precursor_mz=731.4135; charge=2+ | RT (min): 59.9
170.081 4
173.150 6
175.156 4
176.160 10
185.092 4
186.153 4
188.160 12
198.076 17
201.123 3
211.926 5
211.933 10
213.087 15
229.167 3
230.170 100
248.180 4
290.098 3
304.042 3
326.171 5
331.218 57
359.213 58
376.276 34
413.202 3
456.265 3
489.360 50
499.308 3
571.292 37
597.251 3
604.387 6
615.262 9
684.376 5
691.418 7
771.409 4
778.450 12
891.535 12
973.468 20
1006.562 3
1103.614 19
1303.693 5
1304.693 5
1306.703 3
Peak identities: 376.28 y1 | 489.36 y2 | 604.39 y3 | 691.42 y4 | 778.45 y5 | 891.54 y6 | 1006.56 y7 | 1103.61 y8 | 359.21 b1 | 456.27 b2 | 571.29 b3 | 684.38 b4 | 771.41 b5 | 973.47 b7 | 331.22 a1 | 185.09 internal-PD-CO | 201.12 internal-LS | 213.09 internal-PD | 290.10 internal-SSD | 326.17 internal-PDL | 413.20 internal-PDLS | 615.26 internal-PDLSSD | 230.17 intact tag
Assignment: [TMT6plex]-EPDLSSDIK[TMT6plex]
Estimated probability: 99%
Modified residues: a TMT 6/10/11-plex tag on the N-terminus and a TMT 6/10/11-plex tag on K9 | Elemental formula: C58[13C]8H110N12[15N]2O22 | Theoretical neutral mass: 1460.8128 Da | Intensity explained: 82% | Bonds covered: 8 of 8 | Stretches of unproven order: none

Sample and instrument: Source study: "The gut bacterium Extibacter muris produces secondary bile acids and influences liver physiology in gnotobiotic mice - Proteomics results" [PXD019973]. The sample under study is from Mus musculus. Sample details: material: liver. For digestion, trypsin was used. Analysis was carried out on Q Exactive HF.